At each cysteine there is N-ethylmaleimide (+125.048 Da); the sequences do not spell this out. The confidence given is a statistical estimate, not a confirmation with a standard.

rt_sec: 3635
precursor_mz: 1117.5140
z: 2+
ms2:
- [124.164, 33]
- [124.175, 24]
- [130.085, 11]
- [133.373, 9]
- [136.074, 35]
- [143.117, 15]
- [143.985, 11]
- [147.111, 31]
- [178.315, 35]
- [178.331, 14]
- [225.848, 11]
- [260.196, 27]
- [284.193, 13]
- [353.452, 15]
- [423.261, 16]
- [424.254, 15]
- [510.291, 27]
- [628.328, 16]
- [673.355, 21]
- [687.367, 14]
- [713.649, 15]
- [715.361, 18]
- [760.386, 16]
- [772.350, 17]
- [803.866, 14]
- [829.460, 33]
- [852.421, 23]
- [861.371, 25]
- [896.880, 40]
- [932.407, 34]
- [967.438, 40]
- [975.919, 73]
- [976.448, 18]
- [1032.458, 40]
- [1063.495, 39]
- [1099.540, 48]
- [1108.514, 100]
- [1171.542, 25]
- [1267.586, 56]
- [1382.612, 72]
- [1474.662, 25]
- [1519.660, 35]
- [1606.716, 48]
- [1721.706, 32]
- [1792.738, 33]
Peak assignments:
y1: 147.111
y2: 260.196
y3: 423.261
y4: 510.291
y5: 673.355
y6: 760.386
y8: 976.448
y9: 1063.495
y11: 1267.586
y12: 1382.612
y13: 1519.660
y14: 1606.716
y14^2+: 803.866
y15: 1721.706
y15^2+: 861.371
y16: 1792.738
y16^2+: 896.880
y17^2+: 932.407
y18^2+: 975.919
y19^2+: 1032.458
b3: 284.193
b7: 628.328
b8: 715.361
b9: 852.421
b10: 967.438
b12: 1171.542
b15: 1474.662
y1-17: 130.085
b5-18: 424.254
b16-18^2+: 772.350
a2: 143.117
a8: 687.367
parent-18^2+: 1108.514
immonium Y: 136.074
Best candidate: GLISAADSHDGFSSESYSYLK
Match probability: 99%
Modified residues: none; Formula: C98H144N24O36; Calculated monoisotopic mass: 2233.0175 Da; Intensity explained: 81%; Observed mass: 2233.013 Da; Stretches of unproven order: G1-L2, G11-F12, S14-E15

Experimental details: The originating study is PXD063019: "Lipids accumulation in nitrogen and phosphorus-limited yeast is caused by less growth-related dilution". The study covers Yarrowia lipolytica and Rhodotorula toruloides. Sample details: strain: IFO0880; material: cells; method: label-free data-dependent acquisition, Orbitrap Fusion Lumos. The protease here was trypsin. Fragment ions were generated by HCD.